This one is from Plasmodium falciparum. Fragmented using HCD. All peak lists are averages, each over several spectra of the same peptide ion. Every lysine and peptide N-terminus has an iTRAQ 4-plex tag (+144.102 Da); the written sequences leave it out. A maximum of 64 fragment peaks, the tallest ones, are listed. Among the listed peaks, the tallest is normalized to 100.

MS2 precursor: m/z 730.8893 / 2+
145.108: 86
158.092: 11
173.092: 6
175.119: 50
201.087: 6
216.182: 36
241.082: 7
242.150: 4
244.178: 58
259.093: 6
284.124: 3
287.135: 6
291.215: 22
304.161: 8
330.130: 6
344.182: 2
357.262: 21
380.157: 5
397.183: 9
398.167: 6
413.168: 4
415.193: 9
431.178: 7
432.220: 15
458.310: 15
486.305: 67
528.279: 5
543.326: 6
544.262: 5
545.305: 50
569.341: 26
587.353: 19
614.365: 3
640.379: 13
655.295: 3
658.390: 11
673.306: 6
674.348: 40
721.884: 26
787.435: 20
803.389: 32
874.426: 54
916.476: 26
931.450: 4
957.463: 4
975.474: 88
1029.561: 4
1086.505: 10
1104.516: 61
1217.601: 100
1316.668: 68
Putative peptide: VLETAEEIQER, probability 0.99
Elemental formula: C59[13C]3H105N16[15N]O23
Calculated monoisotopic mass: 1459.7640 Da
Explained intensity: 88%
Bonds covered: 10 of 10
Order not fixed by the main ion series: none
What each peak is:
145.108	cleaved tag
158.092	y1-NH3
173.092	internal-TA
175.119	y1
201.087	internal-AE
216.182	a1
241.082	internal-EE-H2O
242.150	internal-IQ
244.178	b1
259.093	internal-EE
287.135	y2-NH3
304.161	y2
330.130	internal-AEE
344.182	internal-LET
357.262	b2
415.193	y3-NH3
431.178	internal-ETAE
432.220	y3
458.310	a3
486.305	b3
528.279	y4-NH3
545.305	y4
569.341	b4-H2O
587.353	b4
640.379	b5-H2O
658.390	b5
674.348	y5
721.884	precursor-H2O 2+
787.435	b6
803.389	y6
874.426	y7
916.476	b7
957.463	y8-H2O
975.474	y8
1029.561	b8
1086.505	y9-H2O
1104.516	y9
1217.601	y10